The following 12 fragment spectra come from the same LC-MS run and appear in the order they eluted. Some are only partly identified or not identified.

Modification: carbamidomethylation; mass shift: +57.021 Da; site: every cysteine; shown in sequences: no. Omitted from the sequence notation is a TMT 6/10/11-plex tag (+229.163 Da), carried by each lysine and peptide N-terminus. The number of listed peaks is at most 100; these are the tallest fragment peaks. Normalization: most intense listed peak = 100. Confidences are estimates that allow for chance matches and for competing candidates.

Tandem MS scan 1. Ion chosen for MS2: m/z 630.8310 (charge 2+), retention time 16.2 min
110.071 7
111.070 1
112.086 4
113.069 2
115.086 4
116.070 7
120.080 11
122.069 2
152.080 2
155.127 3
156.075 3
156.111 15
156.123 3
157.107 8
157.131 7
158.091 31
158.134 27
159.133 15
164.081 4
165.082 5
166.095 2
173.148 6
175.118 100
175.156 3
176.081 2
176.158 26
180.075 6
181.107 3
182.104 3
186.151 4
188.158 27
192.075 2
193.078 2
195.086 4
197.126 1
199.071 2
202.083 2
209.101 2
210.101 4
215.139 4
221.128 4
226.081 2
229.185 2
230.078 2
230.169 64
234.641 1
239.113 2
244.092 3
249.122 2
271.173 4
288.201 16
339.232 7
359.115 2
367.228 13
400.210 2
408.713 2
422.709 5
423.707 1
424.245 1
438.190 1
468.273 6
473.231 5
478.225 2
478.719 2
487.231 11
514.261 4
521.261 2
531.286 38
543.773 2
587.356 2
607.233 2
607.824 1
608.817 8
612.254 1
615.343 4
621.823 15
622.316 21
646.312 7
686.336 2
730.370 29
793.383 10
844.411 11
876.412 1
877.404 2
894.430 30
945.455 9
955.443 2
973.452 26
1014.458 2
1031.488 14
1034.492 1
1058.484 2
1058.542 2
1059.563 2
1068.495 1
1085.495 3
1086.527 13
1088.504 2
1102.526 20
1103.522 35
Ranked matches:
1. HTFDNELR - high
Ions assigned: 175.12 -> y1; 230.17 -> intact tag; 531.29 -> y4; 158.09 -> y1-NH3; 894.43 -> y7; 730.37 -> b4; 973.45 -> b6; 622.32 -> precursor-NH3^2; 288.20 -> y2; 621.82 -> precursor-H2O^2; 1086.53 -> b7; 367.23 -> b1; 120.08 -> F immonium; 844.41 -> b5; 487.23 -> b6^2; 793.38 -> y6; 945.46 -> a6; 157.11 -> y1-H2O; 110.07 -> H immonium; 646.31 -> y5; 339.23 -> a1; 468.27 -> b2; 422.71 -> b5^2; 221.13 -> internal TF-CO; 615.34 -> b3; 514.26 -> y4-NH3; 112.09 -> R-NH3 immonium; 271.17 -> y2-NH3; 244.09 -> internal NE; 230.08 -> internal DN; 478.72 -> b6-NH3^2; 226.08 -> internal NE-H2O; 1058.54 -> a7; 478.23 -> b6-H2O^2; 202.08 -> internal DN-CO; 877.40 -> y7-NH3; 249.12 -> internal TF; 955.44 -> b6-H2O; 359.12 -> internal DNE; 543.77 -> b7^2; 876.41 -> y7-H2O

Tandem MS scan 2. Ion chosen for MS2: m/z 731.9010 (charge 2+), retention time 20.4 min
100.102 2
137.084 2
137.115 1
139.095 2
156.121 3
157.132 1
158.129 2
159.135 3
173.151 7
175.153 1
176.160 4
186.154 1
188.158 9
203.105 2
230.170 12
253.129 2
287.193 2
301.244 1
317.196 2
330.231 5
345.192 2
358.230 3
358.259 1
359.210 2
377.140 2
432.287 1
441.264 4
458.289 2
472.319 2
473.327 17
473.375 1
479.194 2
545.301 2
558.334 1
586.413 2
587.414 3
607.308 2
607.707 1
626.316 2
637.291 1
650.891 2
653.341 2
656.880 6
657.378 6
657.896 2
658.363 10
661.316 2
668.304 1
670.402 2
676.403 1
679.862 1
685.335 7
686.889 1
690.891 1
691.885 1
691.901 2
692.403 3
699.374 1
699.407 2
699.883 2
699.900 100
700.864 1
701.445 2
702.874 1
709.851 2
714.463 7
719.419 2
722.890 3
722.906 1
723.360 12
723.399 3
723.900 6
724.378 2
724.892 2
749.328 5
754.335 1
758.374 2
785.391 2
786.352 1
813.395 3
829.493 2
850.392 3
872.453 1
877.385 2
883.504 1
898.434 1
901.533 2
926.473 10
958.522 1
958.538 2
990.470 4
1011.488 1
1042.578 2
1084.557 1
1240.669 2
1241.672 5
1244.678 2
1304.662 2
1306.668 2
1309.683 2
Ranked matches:
1. QM[Oxidation]EDGALPK - medium
Ions assigned: 699.90 -> precursor-CH4SO^2; 473.33 -> y2; 230.17 -> intact tag; 926.47 -> b7-CH4SO; 714.46 -> y5; 685.34 -> b4-CH4SO; 749.33 -> b4; 330.23 -> a1; 990.47 -> b7; 441.26 -> b2-CH4SO; 722.89 -> precursor-H2O^2; 358.23 -> b1; 586.41 -> y3; 958.54 -> y7; 829.49 -> y6; 877.39 -> b6

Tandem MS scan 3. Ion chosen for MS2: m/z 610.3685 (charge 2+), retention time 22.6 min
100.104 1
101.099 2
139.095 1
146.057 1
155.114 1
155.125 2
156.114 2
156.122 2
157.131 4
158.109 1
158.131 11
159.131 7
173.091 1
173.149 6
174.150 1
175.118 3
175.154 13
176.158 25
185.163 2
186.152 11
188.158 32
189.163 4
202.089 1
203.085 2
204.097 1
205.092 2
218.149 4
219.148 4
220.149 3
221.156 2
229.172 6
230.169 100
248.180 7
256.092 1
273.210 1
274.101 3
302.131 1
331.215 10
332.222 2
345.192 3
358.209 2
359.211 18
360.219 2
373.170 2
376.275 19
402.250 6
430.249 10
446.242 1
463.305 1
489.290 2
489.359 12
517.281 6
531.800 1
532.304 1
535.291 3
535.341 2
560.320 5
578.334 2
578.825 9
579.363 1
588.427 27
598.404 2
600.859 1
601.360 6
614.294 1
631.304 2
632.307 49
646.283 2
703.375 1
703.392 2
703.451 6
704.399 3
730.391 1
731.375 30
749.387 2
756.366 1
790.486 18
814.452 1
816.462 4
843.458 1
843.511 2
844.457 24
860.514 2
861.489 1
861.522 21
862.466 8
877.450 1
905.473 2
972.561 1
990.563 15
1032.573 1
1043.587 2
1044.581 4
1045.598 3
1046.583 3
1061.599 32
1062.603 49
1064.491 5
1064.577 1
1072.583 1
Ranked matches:
1. EASDVIK - fairly high
Ions assigned: 230.17 -> intact tag; 632.31 -> b4; 731.38 -> b5; 588.43 -> y3; 844.46 -> b6; 861.52 -> y6; 376.28 -> y1; 790.49 -> y5; 359.21 -> b1; 489.36 -> y2; 430.25 -> b2; 331.22 -> a1; 402.25 -> a2; 601.36 -> precursor-H2O^2; 703.45 -> y4; 517.28 -> b3; 816.46 -> a6; 274.10 -> internal ASD; 373.17 -> internal ASDV; 489.29 -> a3; 843.51 -> y6-H2O; 256.09 -> internal ASD-H2O; 302.13 -> internal SDV; 614.29 -> b4-H2O

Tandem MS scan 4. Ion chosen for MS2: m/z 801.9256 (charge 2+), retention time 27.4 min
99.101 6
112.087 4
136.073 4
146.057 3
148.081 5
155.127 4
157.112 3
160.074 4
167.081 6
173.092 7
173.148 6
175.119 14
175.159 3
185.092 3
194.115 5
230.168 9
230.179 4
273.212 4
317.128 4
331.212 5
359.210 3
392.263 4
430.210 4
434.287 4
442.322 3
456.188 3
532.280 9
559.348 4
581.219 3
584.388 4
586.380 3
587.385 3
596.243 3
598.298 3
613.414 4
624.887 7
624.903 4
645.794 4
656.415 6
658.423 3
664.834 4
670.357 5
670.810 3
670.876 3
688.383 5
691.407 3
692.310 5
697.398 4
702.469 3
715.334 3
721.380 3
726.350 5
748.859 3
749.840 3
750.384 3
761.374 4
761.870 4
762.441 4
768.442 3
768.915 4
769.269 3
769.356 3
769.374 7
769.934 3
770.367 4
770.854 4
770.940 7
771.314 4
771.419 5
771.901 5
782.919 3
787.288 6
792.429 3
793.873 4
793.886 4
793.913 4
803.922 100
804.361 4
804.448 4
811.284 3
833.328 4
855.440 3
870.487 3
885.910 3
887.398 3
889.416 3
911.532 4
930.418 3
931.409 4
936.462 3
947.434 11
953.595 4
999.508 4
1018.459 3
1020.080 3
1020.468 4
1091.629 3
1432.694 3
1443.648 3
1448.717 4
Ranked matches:
1. ELLAPSACTAAGGR - medium
Ions assigned: 175.12 -> y1; 947.43 -> y10; 230.17 -> intact tag; 532.28 -> y6; 656.42 -> b4; 331.21 -> a1; 692.31 -> y7; 112.09 -> R-NH3 immonium; 911.53 -> b7; 359.21 -> b1; 1018.46 -> y11

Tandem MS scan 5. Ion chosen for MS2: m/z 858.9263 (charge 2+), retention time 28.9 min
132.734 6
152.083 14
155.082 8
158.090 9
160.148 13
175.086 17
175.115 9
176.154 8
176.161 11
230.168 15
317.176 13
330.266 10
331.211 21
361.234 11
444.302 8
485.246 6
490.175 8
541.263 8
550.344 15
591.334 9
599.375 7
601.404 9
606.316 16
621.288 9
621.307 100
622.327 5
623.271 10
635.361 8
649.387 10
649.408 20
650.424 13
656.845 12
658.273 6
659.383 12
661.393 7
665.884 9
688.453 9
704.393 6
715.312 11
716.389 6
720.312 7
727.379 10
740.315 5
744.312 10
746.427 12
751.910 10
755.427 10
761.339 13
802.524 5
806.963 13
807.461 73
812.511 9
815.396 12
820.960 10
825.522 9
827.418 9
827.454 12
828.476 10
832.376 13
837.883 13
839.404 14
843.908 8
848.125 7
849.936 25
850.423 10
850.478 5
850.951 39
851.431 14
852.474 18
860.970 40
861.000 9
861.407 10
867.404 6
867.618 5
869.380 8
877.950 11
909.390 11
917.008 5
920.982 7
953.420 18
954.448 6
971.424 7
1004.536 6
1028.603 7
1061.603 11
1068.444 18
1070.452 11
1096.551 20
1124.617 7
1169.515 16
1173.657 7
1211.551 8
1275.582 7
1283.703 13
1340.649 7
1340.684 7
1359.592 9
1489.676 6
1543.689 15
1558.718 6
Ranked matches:
1. EFDNMSDVSSK - very low
Ions assigned: 621.31 -> b3; 849.94 -> precursor-H2O^2; 649.41 -> y4; 1096.55 -> y8; 1068.44 -> b7; 953.42 -> b6; 550.34 -> y3; 230.17 -> intact tag; 746.43 -> y5-H2O; 850.42 -> precursor-NH3^2; 1340.65 -> y10-H2O

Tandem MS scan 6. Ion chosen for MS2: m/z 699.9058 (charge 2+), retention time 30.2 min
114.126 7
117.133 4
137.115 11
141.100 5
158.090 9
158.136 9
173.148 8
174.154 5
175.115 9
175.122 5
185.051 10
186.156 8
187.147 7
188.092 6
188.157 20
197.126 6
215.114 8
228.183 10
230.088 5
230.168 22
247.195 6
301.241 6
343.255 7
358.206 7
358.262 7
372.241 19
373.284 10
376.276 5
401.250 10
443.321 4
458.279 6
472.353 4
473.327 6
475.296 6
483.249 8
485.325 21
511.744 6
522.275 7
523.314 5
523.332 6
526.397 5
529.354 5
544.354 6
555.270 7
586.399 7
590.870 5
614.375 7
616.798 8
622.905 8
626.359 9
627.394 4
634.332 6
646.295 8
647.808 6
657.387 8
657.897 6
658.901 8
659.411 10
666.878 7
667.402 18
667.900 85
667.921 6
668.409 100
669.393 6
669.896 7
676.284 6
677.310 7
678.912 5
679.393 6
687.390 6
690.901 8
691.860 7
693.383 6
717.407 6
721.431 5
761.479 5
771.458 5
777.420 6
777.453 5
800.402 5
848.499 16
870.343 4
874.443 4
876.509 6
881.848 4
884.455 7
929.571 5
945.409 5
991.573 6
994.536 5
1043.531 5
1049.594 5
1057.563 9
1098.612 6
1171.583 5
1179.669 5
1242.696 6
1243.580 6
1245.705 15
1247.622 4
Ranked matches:
1. AAIEYVM[Oxidation]K - fairly high
Ions assigned: 485.33 -> b3; 372.24 -> b2; 690.90 -> precursor-H2O^2; 614.38 -> b4; 777.42 -> b5; 876.51 -> b6; 1098.61 -> y7; 376.28 -> y1; 523.31 -> y2

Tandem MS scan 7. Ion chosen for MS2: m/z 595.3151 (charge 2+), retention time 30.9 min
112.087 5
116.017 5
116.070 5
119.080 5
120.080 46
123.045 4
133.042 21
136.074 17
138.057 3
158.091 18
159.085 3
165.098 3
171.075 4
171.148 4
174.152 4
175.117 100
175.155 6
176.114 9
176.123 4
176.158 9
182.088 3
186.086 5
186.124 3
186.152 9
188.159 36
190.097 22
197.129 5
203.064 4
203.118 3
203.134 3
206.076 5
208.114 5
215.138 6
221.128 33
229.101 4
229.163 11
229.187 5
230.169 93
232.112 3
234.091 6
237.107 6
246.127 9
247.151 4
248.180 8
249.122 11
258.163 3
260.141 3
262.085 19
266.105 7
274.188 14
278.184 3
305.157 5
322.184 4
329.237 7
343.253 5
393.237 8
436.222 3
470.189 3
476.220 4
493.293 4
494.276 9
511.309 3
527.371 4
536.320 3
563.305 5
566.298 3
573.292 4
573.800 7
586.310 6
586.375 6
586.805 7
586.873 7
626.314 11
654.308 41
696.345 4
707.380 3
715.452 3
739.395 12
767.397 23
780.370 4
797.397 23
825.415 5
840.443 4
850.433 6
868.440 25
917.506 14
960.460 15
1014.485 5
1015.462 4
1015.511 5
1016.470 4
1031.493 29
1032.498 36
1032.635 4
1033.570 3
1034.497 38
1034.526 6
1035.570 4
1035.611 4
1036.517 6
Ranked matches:
1. YTCITFR - medium
Ions assigned: 175.12 -> y1; 230.17 -> intact tag; 120.08 -> F immonium; 654.31 -> b3; 868.44 -> b5; 797.40 -> y6; 767.40 -> b4; 133.04 -> C(cam) immonium; 158.09 -> y1-NH3; 136.07 -> Y immonium; 739.40 -> a4; 626.31 -> a3; 494.28 -> b2; 393.24 -> b1; 586.81 -> precursor-NH3^2; 586.31 -> precursor-H2O^2; 850.43 -> b5-H2O; 112.09 -> R-NH3 immonium; 305.16 -> y2-NH3; 1015.51 -> b6; 780.37 -> y6-NH3; 696.35 -> y5; 322.18 -> y2; 840.44 -> a5; 176.12 -> y1 13C; 536.32 -> y4

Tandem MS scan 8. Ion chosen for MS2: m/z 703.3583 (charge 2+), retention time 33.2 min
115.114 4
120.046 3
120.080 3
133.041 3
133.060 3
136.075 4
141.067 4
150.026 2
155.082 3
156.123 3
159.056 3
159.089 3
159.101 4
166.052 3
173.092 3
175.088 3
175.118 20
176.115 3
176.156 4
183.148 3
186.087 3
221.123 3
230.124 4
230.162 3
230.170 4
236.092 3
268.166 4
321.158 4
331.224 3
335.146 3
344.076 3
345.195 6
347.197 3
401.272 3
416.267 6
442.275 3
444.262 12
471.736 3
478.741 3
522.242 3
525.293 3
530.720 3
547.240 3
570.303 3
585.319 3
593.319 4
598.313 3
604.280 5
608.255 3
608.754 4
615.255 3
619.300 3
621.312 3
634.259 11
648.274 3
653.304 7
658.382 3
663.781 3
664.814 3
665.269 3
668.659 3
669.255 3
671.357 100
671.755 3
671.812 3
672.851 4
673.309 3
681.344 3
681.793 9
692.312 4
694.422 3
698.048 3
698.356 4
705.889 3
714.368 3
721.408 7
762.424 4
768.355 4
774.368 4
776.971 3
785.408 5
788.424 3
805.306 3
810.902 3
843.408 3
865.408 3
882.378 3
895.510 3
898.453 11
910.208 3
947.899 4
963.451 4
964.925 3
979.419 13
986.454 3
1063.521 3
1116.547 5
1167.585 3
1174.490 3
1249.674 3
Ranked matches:
1. DVPPM[Oxidation]PWYR - medium
Ions assigned: 671.36 -> precursor-CH4SO^2; 175.12 -> y1; 444.26 -> b2; 898.45 -> y7-CH4SO; 721.41 -> b5-CH4SO; 345.20 -> b1; 416.27 -> a2; 604.28 -> y4-NH3; 785.41 -> b5; 230.17 -> intact tag; 768.36 -> y5; 136.08 -> Y immonium; 321.16 -> y2-NH3; 865.41 -> y6; 159.09 -> W immonium; 621.31 -> y4

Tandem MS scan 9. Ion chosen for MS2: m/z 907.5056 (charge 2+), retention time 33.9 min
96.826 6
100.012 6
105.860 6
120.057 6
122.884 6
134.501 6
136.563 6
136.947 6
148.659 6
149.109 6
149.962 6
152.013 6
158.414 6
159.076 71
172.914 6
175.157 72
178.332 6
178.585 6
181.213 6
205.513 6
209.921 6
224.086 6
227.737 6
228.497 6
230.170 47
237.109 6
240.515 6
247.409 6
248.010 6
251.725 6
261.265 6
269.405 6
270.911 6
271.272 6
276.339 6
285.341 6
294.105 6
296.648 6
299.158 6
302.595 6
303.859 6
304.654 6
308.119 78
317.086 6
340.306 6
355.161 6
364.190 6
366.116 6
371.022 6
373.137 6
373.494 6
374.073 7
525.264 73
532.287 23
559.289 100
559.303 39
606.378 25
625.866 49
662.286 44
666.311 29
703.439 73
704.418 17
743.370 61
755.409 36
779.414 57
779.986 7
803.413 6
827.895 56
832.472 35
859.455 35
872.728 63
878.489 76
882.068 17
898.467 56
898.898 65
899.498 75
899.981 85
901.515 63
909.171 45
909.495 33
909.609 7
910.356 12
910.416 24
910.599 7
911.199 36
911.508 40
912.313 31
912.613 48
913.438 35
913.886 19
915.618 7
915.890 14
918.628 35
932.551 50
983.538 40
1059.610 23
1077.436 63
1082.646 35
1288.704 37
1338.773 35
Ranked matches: unidentified

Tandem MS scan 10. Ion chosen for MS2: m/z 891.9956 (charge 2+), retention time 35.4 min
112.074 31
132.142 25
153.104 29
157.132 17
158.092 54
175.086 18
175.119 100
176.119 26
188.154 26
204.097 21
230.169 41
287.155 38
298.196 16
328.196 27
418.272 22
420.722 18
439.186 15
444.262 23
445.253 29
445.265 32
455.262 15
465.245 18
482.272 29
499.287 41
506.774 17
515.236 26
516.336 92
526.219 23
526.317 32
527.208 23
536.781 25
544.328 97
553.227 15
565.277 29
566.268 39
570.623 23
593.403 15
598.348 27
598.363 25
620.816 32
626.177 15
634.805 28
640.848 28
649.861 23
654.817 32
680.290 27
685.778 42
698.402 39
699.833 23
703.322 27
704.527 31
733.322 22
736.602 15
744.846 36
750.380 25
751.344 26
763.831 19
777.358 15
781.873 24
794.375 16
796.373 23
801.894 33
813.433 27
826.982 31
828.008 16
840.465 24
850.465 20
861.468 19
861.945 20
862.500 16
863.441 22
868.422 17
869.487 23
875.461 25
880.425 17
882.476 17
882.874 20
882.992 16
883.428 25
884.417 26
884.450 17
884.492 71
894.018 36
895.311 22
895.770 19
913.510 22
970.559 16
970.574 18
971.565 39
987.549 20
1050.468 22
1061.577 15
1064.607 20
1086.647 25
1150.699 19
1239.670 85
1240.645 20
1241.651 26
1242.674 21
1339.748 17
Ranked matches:
1. NTVPGDTSALVPGGLR - medium
Ions assigned: 175.12 -> y1; 544.33 -> b3; 516.34 -> a3; 1239.67 -> y13; 158.09 -> y1-NH3; 230.17 -> intact tag; 698.40 -> b5; 445.27 -> b2; 526.32 -> b3-H2O; 482.27 -> y5-NH3; 328.20 -> y3-NH3; 813.43 -> b6; 598.36 -> y6; 970.57 -> y10; 882.99 -> precursor-H2O^2

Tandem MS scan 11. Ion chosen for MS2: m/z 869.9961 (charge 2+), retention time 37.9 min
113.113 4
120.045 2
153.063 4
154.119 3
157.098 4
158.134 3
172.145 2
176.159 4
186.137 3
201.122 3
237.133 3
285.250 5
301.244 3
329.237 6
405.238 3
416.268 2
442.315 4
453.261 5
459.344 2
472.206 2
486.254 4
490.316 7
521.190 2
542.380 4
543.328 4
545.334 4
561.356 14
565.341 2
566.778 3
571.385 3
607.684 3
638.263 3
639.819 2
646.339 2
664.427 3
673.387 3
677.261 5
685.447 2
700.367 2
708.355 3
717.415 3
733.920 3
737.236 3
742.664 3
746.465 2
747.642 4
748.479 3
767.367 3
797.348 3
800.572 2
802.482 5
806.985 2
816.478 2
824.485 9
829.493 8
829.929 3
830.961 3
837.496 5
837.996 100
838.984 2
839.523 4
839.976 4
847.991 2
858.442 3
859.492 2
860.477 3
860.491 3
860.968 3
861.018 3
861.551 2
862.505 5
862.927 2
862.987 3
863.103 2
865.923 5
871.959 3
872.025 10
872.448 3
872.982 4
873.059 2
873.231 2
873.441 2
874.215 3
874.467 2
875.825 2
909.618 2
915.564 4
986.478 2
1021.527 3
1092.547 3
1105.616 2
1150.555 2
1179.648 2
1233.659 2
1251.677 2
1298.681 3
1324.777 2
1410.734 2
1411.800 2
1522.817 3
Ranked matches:
1. VLGAM[Oxidation]FNTVANK - very low
Ions assigned: 838.00 -> precursor-CH4SO^2; 561.36 -> y3; 490.32 -> y2; 329.24 -> b1; 442.32 -> b2; 717.42 -> b5; 301.24 -> a1; 1105.62 -> y8-CH4SO; 1410.73 -> y11

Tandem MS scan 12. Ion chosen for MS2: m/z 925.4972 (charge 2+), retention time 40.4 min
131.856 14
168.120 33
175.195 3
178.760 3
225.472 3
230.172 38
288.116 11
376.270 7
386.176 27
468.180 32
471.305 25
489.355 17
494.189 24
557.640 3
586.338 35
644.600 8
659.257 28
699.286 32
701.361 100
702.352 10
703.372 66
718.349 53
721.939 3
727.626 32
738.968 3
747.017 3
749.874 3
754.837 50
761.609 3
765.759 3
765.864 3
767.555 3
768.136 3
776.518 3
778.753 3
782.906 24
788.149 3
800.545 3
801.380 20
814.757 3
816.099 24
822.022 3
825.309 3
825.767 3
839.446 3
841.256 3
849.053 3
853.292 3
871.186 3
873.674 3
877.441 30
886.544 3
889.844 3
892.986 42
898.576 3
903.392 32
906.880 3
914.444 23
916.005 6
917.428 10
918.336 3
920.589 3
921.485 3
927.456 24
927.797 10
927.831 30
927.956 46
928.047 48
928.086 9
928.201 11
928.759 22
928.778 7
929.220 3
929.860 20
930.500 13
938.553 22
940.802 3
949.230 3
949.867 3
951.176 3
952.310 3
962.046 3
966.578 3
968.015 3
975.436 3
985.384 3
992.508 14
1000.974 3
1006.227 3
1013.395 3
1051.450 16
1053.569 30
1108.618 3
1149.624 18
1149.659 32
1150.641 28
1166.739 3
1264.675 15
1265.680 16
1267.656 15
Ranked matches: none found

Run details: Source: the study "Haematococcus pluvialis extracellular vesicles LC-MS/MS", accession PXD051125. EVs isolated from culture medium; proteins extracted with an exosome protein kit, reduced with DTT, alkylated with iodoacetamide, trypsin digested, C18 desalted, TMT labelled, HPLC fractionated, LC-MS/MS, MaxQuant. Conditions of this sample: organism: Haematococcus pluvialis; material: extracellular vesicles from culture medium; treatment: high light (350 µmol/m2/s) and sodium acetate (45 mM) stress; extract: exosome protein extraction kit, tryptic peptides; method: TMT labelling, HPLC fractionation, LC-MS/MS. The enzyme used for digestion was trypsin.